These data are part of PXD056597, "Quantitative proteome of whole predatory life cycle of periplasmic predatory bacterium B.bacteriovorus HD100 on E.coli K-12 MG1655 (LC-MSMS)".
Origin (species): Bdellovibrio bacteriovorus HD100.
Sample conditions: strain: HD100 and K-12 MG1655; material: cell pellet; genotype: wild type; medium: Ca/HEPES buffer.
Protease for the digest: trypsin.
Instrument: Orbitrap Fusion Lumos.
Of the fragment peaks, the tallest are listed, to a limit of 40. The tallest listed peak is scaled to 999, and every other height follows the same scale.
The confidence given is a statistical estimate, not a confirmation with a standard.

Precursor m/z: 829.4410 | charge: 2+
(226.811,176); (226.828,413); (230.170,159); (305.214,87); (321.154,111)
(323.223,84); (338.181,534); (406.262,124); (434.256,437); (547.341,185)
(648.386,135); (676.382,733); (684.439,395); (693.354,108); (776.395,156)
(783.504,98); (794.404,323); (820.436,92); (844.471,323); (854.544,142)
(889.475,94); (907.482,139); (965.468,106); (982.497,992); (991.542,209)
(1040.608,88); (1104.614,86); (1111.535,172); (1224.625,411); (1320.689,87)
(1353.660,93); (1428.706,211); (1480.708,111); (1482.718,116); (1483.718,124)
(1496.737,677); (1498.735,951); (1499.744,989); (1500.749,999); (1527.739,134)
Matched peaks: 982.497 -> y8; 676.382 -> b3; 338.181 -> y2; 434.256 -> b1; 1224.625 -> y10; 844.471 -> b5; 991.542 -> b6; 547.341 -> b2; 1111.535 -> y9; 648.386 -> a3; 406.262 -> a1; 321.154 -> y2-NH3; 965.468 -> y8-NH3; 820.436 -> parent-H2O²⁺; 305.214 -> intact tag; 1320.689 -> b9; 1104.614 -> b7
Possible sequences:
- (tmtpro)-ELEPAFLSEYR, 99%
Intensity explained: 42%
Bond coverage: 7 of 10
From protein: DUF2799 domain-containing protein (Bd3567, Q6MHH7)
Protein's organism: Bdellovibrio bacteriovorus
Measured neutral mass: 1656.867 Da